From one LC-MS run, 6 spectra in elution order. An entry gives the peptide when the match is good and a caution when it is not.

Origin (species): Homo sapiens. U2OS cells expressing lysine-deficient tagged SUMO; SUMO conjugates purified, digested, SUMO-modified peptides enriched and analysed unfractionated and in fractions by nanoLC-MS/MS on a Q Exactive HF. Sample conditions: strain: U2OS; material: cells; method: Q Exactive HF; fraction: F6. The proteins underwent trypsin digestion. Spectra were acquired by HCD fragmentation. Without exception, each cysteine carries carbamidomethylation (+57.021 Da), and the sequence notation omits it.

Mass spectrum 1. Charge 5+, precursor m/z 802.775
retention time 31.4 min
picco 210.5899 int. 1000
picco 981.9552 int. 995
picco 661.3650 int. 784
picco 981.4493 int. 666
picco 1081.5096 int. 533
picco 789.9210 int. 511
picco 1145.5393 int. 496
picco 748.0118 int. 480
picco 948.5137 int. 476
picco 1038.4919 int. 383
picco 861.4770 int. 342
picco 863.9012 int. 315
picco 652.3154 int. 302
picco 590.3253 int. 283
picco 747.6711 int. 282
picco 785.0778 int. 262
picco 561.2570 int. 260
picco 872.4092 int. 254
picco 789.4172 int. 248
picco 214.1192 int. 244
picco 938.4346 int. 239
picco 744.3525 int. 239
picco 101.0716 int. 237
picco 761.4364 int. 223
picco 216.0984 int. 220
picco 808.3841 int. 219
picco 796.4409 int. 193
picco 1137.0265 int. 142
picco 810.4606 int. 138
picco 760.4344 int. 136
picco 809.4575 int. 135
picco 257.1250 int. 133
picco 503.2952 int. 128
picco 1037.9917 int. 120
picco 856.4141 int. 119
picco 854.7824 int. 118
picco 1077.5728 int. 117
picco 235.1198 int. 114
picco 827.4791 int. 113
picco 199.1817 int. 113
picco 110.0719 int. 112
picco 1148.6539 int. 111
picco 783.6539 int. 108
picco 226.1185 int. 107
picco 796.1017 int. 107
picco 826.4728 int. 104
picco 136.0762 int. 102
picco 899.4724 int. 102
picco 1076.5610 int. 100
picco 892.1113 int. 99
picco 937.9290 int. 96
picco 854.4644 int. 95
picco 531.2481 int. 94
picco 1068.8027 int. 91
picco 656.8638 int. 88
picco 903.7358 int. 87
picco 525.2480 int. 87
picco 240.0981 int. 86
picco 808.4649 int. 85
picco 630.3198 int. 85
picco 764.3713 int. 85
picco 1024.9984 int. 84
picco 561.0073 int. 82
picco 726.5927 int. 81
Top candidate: VNVNHPPQMTNASN[+0.9840]SQQSISMQQFSQTSNPSAHFHK 35% or VNVNHPPQMTNASNSQ[+0.9840]QSISMQQFSQTSNPSAHFHK 20% or VNVNHPPQMTNASNSQQSISMQQFSQTSNPSAHFHK picked at isotope +1 20%
Precursor neutral mass: 4008.839 Da
Peaks accounted for (best match): [(744.35, "y13 2+"), (808.38, "y14 2+ +Q"), (872.41, "y15 2+ +Q"), (937.93, "y16 2+ +M"), (981.45, "y17 2+ +S"), (1037.99, "y18 2+ +I"), (1081.51, "y19 2+ +S"), (1145.54, "y20 2+ +Q"), (214.12, "b2 +VN"), (652.32, "b12 2+"), (863.90, "y15-NH3 2+"), (1137.03, "y20-NH3 2+"), (101.07, "imm Q"), (110.07, "imm H"), (981.96, "y17 2+ iso1")]

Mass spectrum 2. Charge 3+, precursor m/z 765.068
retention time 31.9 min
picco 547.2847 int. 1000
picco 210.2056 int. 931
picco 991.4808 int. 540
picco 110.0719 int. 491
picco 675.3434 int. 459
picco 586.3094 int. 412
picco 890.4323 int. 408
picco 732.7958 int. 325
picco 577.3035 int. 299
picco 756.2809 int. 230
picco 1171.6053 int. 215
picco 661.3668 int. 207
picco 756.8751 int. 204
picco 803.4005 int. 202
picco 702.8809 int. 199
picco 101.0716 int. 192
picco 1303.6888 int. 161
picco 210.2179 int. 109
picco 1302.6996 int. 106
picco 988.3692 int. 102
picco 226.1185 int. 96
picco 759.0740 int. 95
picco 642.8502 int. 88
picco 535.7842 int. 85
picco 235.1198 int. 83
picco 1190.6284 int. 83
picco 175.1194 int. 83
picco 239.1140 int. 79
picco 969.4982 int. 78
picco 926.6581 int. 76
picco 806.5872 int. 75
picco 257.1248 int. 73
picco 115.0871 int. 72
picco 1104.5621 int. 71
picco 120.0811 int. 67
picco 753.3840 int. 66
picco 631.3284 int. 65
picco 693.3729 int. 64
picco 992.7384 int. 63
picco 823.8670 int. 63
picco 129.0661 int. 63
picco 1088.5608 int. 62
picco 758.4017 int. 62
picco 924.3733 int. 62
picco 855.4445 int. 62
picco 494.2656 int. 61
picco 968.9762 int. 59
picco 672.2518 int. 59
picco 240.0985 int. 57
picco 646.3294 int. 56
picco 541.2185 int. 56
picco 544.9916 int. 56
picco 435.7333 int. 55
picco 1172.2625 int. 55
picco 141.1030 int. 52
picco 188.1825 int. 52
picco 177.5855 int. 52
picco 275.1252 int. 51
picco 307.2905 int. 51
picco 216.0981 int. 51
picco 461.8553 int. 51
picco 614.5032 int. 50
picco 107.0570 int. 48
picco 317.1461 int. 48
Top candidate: LPQPPQPSAATTLTSQQPSTSR 90%
Modified residues: none | Explained intensity: 37% | Cleavages seen: 9 of 21 | Precursor neutral mass: 2292.182 Da
Peaks accounted for: [(175.12, "y1 +R"), (547.28, "y5"), (675.34, "y6 +Q"), (803.40, "y7 +Q"), (890.43, "y8 +S"), (991.48, "y9 +T"), (1104.56, "y10 +L"), (661.37, "b6"), (1088.56, "b11"), (1302.70, "b13 +TL"), (1171.61, "b12-H2O"), (317.15, "internal TSQ"), (101.07, "imm Q")]

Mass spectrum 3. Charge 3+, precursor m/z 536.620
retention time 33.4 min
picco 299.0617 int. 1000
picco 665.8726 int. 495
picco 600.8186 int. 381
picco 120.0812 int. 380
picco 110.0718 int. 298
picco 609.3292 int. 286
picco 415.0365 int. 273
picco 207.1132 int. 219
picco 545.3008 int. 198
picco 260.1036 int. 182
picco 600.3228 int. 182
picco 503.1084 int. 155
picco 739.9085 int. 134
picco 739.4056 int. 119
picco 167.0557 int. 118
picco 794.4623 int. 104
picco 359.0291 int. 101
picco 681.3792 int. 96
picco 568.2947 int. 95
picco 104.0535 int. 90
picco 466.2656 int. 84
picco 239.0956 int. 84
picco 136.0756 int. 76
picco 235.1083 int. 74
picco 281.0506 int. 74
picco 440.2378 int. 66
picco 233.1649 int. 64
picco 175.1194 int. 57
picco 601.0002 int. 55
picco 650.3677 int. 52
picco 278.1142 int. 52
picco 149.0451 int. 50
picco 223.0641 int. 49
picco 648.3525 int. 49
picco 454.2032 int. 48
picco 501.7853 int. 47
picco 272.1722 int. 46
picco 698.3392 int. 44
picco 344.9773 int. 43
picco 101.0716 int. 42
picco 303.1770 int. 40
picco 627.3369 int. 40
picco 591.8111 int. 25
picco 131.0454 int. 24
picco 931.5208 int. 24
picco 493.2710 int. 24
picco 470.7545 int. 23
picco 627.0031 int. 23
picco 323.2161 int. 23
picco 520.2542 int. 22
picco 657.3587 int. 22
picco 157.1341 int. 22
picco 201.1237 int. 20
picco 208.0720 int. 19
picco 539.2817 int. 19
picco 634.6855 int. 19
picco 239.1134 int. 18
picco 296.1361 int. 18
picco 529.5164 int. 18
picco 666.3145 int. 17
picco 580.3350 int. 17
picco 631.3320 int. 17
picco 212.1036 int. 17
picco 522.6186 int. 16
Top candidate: [+43.0058]-SFIQSAHLIQHQR 99%
Modified residues: carbamylation on the N-terminus | Explained intensity: 52% | Cleavages seen: 12 of 12 | Precursor neutral mass: 1606.838 Da
Peaks accounted for: [(175.12, "y1 +R"), (303.18, "y2 +Q"), (440.24, "y3 +H"), (568.29, "y4 +Q"), (681.38, "y5 +I"), (794.46, "y6 +L"), (931.52, "y7 +H"), (466.27, "y7 2+"), (501.79, "y8 2+ +A"), (545.30, "y9 2+ +S"), (609.33, "y10 2+ +Q"), (665.87, "y11 2+ +I"), (739.41, "y12 2+ +F"), (131.05, "b1 +[+43.0058]-S"), (278.11, "b2 +F"), (493.27, "y8-NH3 2+"), (600.32, "y10-H2O 2+"), (600.82, "y10-NH3 2+"), (657.36, "y11-NH3 2+"), (260.10, "b2-H2O"), (296.14, "internal SAH"), (101.07, "imm Q"), (110.07, "imm H"), (120.08, "imm F"), (739.91, "y12 2+ iso1")]

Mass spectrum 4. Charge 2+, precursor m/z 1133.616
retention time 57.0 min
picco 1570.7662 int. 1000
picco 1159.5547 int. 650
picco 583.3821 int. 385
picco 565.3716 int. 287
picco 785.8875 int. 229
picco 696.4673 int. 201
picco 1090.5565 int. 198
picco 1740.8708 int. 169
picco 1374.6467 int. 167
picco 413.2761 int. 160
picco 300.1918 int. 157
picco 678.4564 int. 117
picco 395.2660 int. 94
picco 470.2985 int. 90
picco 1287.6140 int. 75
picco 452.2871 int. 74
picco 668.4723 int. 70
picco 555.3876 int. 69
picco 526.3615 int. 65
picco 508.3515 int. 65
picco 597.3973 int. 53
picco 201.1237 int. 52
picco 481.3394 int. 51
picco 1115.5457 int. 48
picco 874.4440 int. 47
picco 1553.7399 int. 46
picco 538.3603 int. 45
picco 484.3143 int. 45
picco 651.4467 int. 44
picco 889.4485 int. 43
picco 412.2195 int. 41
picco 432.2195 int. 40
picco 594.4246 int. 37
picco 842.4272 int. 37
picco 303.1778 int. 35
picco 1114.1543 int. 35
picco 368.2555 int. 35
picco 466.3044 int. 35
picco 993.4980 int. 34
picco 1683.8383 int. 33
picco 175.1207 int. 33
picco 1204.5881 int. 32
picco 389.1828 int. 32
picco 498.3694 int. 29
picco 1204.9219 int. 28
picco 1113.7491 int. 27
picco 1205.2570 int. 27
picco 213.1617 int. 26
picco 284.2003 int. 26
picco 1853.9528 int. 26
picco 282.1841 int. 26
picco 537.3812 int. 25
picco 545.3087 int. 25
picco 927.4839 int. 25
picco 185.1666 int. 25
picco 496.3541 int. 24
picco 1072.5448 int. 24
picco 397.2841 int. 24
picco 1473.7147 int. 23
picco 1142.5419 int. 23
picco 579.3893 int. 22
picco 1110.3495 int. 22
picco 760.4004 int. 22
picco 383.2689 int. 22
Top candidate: SLVLLGLPVSQPGMNSQLEQR 99%
Modified residues: none | Explained intensity: 80% | Cleavages seen: 16 of 20 | Precursor neutral mass: 2265.217 Da
Peaks accounted for: [(175.12, "y1 +R"), (303.18, "y2 +Q"), (432.22, "y3 +E"), (545.31, "y4 +L"), (760.40, "y6 +SQ"), (874.44, "y7 +N"), (1159.55, "y10 +PGM"), (1287.61, "y11 +Q"), (1374.65, "y12 +S"), (1473.71, "y13 +V"), (1570.77, "y14 +P"), (785.89, "y14 2+"), (1683.84, "y15 +L"), (842.43, "y15 2+"), (1740.87, "y16 +G"), (1853.95, "y17 +L"), (927.48, "y17 2+"), (201.12, "b2 +SL"), (300.19, "b3 +V"), (413.28, "b4 +L"), (526.36, "b5 +L"), (583.38, "b6 +G"), (696.47, "b7 +L"), (1553.74, "y14-NH3"), (282.18, "b3-H2O"), (395.27, "b4-H2O"), (508.35, "b5-H2O"), (565.37, "b6-H2O"), (678.46, "b7-H2O"), (498.37, "a5"), (555.39, "a6"), (668.47, "a7"), (185.17, "internal LV-CO"), (213.16, "internal LV"), (383.27, "internal VLLG"), (397.28, "internal LLGL"), (412.22, "internal PVSQ")]

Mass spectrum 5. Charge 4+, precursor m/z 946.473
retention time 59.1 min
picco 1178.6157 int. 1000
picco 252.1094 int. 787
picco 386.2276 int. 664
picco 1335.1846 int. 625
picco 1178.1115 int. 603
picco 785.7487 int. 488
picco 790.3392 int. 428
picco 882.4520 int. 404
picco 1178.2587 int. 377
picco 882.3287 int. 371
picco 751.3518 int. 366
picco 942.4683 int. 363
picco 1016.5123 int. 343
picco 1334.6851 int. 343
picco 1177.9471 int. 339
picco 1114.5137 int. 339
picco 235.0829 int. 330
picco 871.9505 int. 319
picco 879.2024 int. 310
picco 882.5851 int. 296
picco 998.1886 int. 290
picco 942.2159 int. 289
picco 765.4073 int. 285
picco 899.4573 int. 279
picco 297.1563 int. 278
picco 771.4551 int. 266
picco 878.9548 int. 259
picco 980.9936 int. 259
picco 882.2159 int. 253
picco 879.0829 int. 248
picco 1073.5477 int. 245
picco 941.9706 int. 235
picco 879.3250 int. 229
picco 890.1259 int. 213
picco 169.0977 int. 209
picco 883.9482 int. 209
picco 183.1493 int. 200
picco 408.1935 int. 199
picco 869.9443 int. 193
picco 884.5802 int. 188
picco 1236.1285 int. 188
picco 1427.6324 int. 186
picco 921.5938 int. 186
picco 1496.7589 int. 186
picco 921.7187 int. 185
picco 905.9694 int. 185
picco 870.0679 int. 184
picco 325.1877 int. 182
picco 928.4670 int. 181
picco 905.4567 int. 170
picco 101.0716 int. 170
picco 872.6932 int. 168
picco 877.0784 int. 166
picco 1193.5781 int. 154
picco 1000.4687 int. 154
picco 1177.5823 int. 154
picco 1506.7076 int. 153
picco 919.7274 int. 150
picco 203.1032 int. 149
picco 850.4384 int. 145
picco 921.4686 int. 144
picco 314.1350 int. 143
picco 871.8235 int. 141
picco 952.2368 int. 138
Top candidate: NHPFYMPLNPTDPLLAYHMPGLYNVDPTIRER picked at isotope +1 90%
Modified residues: none | Explained intensity: 56% | Cleavages seen: 10 of 31 | Precursor neutral mass: 3781.863 Da (M+1 peak)
Peaks accounted for: [(771.46, "y6"), (386.23, "y6 2+"), (765.41, "y13 2+"), (899.46, "y15 2+ +HM"), (980.99, "y16 2+ +Y"), (1016.51, "y17 2+ +A"), (1178.11, "y20 2+ +PLL"), (785.75, "y20 3+"), (1334.69, "y23 2+ +PTD"), (890.13, "y23 3+"), (1496.76, "y26 2+ +PLN"), (998.19, "y26 3+"), (1177.58, "y30 3+"), (252.11, "b2 +NH"), (790.34, "b6"), (1000.47, "b8 +PL"), (1114.51, "b9 +N"), (1427.63, "b12 +PTD"), (235.08, "b2-NH3"), (1193.58, "b10-H2O"), (1506.71, "b13-H2O"), (941.97, "parent-NH3 4+"), (314.14, "internal PTD"), (325.19, "internal PLN"), (408.19, "internal PFY"), (942.22, "parent-NH3 4+ iso1"), (942.47, "parent-NH3 4+ iso2"), (1178.62, "y20 2+ iso1"), (1335.18, "y23 2+ iso1")]

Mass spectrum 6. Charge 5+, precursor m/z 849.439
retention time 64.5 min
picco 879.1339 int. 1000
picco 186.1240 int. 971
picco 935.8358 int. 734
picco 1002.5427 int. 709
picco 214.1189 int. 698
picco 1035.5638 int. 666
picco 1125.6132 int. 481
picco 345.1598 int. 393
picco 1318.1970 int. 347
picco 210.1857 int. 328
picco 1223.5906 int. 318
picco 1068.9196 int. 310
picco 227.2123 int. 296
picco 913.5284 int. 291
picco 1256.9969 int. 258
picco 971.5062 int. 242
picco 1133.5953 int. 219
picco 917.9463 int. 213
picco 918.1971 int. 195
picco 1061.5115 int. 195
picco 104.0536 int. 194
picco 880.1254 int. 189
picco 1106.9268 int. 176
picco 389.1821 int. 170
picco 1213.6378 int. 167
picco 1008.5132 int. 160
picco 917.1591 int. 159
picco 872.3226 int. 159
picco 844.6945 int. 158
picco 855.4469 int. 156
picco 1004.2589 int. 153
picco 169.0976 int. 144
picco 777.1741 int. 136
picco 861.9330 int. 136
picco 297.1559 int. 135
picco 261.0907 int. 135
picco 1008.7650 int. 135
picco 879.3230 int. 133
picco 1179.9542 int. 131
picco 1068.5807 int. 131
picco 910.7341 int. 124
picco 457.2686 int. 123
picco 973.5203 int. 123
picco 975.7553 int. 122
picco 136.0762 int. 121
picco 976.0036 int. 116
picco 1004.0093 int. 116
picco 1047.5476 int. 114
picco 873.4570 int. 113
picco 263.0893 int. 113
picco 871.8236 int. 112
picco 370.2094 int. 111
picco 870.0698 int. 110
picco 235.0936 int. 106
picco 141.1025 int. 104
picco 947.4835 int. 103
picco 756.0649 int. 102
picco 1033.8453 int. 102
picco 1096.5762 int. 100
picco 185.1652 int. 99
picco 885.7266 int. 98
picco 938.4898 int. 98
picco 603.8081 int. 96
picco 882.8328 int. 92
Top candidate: NVMMETYGNVVSLGLPGSKPDIISQLERGEDPWVLDRK 90%
Modified residues: none | Explained intensity: 58% | Cleavages seen: 13 of 37 | Precursor neutral mass: 4242.159 Da
Peaks accounted for: [(913.53, "y7"), (457.27, "y7 2+"), (1133.60, "y19 2+"), (756.06, "y19 3+"), (1318.20, "y23 2+"), (879.13, "y23 3+"), (935.84, "y25 3+ +GL"), (973.52, "y26 3+ +L"), (1002.54, "y27 3+ +S"), (1035.56, "y28 3+ +V"), (1068.58, "y29 3+ +V"), (1125.61, "y31 3+ +GN"), (1179.95, "y32 3+ +Y"), (1213.64, "y33 3+ +T"), (214.12, "b2 +NV"), (345.16, "b3 +M"), (186.12, "a2"), (235.09, "internal MM-CO"), (261.09, "internal ME"), (263.09, "internal MM"), (370.21, "internal GNVV"), (104.05, "imm M"), (136.08, "imm Y"), (1068.92, "y29 3+ iso1")]